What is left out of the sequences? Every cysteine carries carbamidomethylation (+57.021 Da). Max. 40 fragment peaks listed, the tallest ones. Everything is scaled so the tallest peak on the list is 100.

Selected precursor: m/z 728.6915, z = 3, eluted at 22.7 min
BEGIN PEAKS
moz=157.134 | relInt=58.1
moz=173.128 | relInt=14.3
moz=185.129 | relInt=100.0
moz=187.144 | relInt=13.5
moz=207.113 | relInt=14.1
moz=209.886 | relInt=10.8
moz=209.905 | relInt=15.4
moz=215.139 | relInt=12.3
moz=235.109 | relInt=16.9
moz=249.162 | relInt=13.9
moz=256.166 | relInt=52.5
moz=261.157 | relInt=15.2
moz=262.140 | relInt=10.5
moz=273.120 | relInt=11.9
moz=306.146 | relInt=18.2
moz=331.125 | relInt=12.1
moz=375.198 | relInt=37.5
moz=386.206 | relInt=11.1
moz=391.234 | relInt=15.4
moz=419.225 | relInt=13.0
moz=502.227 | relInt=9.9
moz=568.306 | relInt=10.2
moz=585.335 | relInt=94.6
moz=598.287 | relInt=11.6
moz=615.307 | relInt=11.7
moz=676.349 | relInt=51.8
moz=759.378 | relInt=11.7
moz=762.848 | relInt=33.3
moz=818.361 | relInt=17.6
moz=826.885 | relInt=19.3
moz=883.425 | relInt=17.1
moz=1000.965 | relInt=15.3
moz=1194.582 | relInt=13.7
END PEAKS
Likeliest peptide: no confident match
Observed mass: 2183.053 Da

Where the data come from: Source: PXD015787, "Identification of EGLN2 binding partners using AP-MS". Sample: Homo sapiens. GST pull-down from cell lysates; proteins reduced, alkylated and trypsin-digested overnight; peptides desalted and analysed by nanoLC-MS/MS on Easy nLC 1000 coupled to Q Exactive HF. Conditions of this sample: material: cell lysate GST pull-down; extract: GST affinity purification, tryptic peptides. Peptides were produced with trypsin as the protease. Fragmented by HCD.